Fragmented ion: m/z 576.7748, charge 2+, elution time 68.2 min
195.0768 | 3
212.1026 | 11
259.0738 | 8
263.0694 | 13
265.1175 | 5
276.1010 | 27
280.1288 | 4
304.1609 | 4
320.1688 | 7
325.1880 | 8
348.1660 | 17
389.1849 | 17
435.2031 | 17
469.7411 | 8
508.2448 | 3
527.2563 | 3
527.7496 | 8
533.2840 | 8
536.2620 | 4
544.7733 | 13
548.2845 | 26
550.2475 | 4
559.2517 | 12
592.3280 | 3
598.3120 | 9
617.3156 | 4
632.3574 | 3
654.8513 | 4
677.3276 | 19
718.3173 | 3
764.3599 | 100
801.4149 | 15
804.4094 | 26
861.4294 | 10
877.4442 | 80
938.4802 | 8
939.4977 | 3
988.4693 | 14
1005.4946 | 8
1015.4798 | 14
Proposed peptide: M(ox)QLSEIMER (confidence 0.99)
Modified residues: oxidation on M1; Formula: C46H81N13O17S2; Calculated monoisotopic mass: 1151.5315 Da; Intensity explained: 64%; From protein: Nucleolar protein 14 (NOP14, P78316); Protein positions: 817-825; Protein's organism: Homo sapiens; Observed mass: 1151.535 Da; Residues the ladder does not order: E8-R9
Identified fragments: 764.3599 y6 | 877.4442 y7 | 276.1010 b2 | 548.2845 y4 | 677.3276 y5 | 389.1849 b3 | 435.2031 y3 | 988.4693 y8-NH3 | 544.7733 prec-CH4SO(2+) | 212.1026 b2-CH4SO | 259.0738 b2-NH3 | 325.1880 b3-CH4SO | 1005.4946 y8 | 304.1609 y2

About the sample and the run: Sample species: Homo sapiens. Recorded for this sample: run type: fraction series; material: cell lysate tryptic digest; method: 2D SCX-RP UHPLC-MS/MS, long gradients; fraction: SCX 20 mM salt step. The peptides come from proteins digested with trypsin. The technique used to fragment the peptides was HCD.